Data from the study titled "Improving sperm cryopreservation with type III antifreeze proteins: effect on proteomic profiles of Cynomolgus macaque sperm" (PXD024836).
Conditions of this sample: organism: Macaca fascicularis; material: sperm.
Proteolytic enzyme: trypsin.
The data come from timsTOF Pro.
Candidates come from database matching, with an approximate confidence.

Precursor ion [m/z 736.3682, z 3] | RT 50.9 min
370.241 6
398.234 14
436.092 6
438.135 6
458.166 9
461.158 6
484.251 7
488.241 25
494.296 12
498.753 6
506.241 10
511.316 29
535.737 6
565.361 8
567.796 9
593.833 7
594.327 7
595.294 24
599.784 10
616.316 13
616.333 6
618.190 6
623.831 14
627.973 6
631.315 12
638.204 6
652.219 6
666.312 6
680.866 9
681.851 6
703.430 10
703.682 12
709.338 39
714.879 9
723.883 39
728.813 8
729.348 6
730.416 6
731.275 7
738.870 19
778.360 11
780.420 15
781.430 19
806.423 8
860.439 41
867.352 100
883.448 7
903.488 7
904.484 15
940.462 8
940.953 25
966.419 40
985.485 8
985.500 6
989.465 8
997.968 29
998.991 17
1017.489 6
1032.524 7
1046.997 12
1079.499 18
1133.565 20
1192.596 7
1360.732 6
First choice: VLDC(cam)C(cam)ISLLTESSLKPTDR (99%)
Error: -6.6 ppm
Backbone bonds with an ion: 10 of 18
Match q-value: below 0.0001
Residues whose order the peaks leave open: V1-L2, S7-L8, S12-L14, P16-R19
Assigned peaks: 436.092 int(DC(cam)C(cam)), 488.241 y4, 616.333 y5, 623.831 y11^2, 714.879 y13-H2O^2, 723.883 y13^2, 780.420 y14^2, 860.439 b15^2, 903.488 y8, 940.462 y16^2, 989.465 y17-NH3^2, 997.968 y17^2, 1032.524 y9, 1133.565 y10